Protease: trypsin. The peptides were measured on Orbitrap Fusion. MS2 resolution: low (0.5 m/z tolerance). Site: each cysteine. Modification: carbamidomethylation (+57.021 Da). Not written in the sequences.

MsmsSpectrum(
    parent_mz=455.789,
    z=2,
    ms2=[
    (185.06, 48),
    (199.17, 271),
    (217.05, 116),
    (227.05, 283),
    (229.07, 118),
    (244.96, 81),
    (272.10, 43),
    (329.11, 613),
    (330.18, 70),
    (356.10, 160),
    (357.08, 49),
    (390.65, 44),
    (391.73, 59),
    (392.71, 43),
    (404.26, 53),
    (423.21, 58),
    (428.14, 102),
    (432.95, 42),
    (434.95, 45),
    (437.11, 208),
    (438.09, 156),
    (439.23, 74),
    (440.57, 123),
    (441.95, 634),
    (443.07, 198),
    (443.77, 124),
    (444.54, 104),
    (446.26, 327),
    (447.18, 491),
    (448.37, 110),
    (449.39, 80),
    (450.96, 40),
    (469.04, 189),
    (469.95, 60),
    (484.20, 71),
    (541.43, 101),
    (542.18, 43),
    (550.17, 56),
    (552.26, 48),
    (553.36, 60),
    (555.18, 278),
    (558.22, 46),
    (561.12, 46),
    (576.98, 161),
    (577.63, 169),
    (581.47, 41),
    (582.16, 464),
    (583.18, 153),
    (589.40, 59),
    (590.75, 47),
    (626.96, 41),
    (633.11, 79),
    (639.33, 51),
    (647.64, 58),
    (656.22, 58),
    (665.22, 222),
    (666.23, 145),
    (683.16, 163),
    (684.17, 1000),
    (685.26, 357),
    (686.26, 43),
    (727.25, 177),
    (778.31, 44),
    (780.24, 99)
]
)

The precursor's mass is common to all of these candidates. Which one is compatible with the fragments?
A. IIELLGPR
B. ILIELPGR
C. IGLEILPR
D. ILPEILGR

IIELLGPR (A).

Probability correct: 98%
Identified fragments:
272.10: y2
329.11: y3
441.95: y4
555.18: y5
684.17: y6
227.05: b2
356.10: b3
469.04: b4
582.16: b5
639.33: b6
780.24: y7-NH3
199.17: a2
357.08: b3 isotope
443.07: y4 isotope
469.95: b4 isotope
583.18: b5 isotope
685.26: y6 isotope